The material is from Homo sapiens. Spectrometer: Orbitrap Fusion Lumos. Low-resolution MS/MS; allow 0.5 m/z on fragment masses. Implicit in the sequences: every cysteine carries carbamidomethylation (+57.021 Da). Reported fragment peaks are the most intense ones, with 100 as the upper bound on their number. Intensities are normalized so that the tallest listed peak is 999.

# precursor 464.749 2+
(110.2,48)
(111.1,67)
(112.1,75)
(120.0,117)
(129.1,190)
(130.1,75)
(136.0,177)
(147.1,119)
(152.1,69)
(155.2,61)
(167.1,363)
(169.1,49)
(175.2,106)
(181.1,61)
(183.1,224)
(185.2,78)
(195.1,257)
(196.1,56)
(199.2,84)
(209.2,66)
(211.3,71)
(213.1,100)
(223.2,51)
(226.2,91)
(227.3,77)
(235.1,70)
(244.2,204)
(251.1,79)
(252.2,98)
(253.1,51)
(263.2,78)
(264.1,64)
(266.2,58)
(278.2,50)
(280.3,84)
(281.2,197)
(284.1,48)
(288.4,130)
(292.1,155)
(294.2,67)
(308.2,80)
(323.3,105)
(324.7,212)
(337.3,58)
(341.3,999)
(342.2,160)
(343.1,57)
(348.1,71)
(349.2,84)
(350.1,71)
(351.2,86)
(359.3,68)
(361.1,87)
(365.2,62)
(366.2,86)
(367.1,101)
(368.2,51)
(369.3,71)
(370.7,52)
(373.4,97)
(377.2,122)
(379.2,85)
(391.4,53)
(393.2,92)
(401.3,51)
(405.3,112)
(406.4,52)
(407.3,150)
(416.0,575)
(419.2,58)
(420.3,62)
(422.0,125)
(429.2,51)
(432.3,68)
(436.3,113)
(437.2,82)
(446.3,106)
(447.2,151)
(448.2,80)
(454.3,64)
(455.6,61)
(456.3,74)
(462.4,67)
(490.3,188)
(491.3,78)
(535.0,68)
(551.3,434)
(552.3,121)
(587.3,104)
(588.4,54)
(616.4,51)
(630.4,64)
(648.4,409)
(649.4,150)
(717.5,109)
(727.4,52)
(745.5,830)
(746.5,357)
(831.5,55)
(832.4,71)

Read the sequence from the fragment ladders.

For the precursor at m/z 464.749 in charge state 2+, the neutral mass is 927.483 Da.

We read the y series from the C-terminus, starting from water plus a proton (19.018):
y1 147.1: +128.1 = K/Q
y2 244.2: +97.1 = P
y3 341.3: +97.1 = P
y4 454.3: +113.0 = L/I
y5 551.3: +97.0 = P
y6 648.4: +97.1 = P
Step from the final y ion to the whole peptide (MH+): 280.1 = a gap that this step does not resolve

Partial sequence: (280.1 Da)PPLPP(K/Q). Any L could be I.

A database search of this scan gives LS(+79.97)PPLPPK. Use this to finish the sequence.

LS(+79.97) accounts for the 280.1 gap (calc. 280.082).
Its calculated mass is 927.483 Da, and the precursor gives 927.483.

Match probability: 99%
Assignments:
- y1, 147.1
- y2, 244.2
- y3, 341.3
- y4, 454.3
- y5, 551.3
- y6, 648.4
- y6(2+), 324.7
- b2, 281.2
- y1-H2O, 129.1
- y2-H2O, 226.2
- y3-H2O, 323.3
- y7-H3PO4, 717.5
- b2-H3PO4, 183.1
- b2-H2O, 263.2
- b4-H3PO4, 377.2
- b5-H3PO4, 490.3
- b6-H3PO4, 587.3
- a4, 447.2
- precursor-H3PO4(2+), 416.0
- b5-H3PO4 13C, 491.3
- y5 13C, 552.3
- y6 13C, 649.4